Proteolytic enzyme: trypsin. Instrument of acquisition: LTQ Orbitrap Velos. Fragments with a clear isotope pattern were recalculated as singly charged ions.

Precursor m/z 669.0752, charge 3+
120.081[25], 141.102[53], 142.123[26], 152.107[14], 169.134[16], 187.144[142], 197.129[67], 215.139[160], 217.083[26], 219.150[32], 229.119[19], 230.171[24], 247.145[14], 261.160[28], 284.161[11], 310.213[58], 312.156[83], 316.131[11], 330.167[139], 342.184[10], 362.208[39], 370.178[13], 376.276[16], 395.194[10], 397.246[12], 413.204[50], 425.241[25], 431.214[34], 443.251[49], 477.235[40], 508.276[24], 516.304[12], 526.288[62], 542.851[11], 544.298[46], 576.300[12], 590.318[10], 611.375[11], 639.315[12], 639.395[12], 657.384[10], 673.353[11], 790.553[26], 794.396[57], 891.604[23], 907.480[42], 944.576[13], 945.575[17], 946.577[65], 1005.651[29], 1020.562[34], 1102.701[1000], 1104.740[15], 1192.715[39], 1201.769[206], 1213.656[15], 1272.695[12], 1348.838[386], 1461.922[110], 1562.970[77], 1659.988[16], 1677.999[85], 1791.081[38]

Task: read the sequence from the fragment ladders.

Neutral precursor mass: 2004.204 Da, from m/z 669.0752 at charge 3+.

y ladder from the C-terminus, baseline water + proton = 19.018:
y1 376.276: +357.258 = K(+229.16)
y3 790.553: +414.277 = perhaps G + K(+229.16) (order unknown)
y4 891.604: +101.051 = T
y5 1005.651: +114.047 = N
y6 1102.701: +97.050 = P
y7 1201.769: +99.068 = V
y8 1348.838: +147.069 = F
y9 1461.922: +113.084 = L/I
y10 1562.970: +101.048 = T
y11 1677.999: +115.029 = D
y12 1791.081: +113.082 = L/I
From the final y ion to the whole peptide (MH+): 214.13 = perhaps L/I + T (order unknown)

b ions, from the N-terminus, starting at a proton (1.007):
b2 215.139: +214.132 = perhaps L/I + T (order unknown)
b4 443.251: +228.112 = perhaps D + L/I, or E + V, or M + P (order unknown)
b5 544.298: +101.047 = T
b6 657.384: +113.086 = L/I
b ion 1272.695: +615.311 = a gap that this step does not resolve
MH+ minus water minus the last b ion: 714.51 = maybe K(+229.16) + K(+229.16)

Joining the ladders at b 1272.695 and y 790.553: 57.03 = G
Joining the ladders at b 1272.695 and y 376.276: 357.25 = K(+229.16)

These singly charged ions give only part of the sequence: [gap 214.132]LDTLFVPNTGK[TMT6plex]K[TMT6plex]. Any L could be I.

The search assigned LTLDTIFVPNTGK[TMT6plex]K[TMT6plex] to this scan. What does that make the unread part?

LT accounts for the 214.132 gap (calc. 214.132).
Its calculated mass is 2004.203 Da, and the precursor gives 2004.204.

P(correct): 0.99
Peak identities: 120.081 is Imm-F, 187.144 is a2, 197.129 is b2-H2O, 215.139 is b2, 217.083 is internal DT, 219.150 is internal FV-CO, 229.119 is internal LD, 230.171 is whole tag, 247.145 is internal FV, 261.160 is internal IF, 310.213 is b3-H2O, 312.156 is internal TLD-H2O, 330.167 is internal TLD, 362.208 is internal TIF, 376.276 is y1, 425.241 is b4-H2O, 431.214 is internal TLDT, 443.251 is b4, 477.235 is internal DTIF, 516.304 is a5, 526.288 is b5-H2O, 542.851 is y6-H2O^2, 544.298 is b5, 657.384 is b6, 790.553 is y3, 891.604 is y4, 946.577 is y13^2, 1005.651 is y5, 1102.701 is y6, 1201.769 is y7, 1272.695 is b12, 1348.838 is y8, 1461.922 is y9, 1562.970 is y10, 1659.988 is y11-H2O, 1677.999 is y11, 1791.081 is y12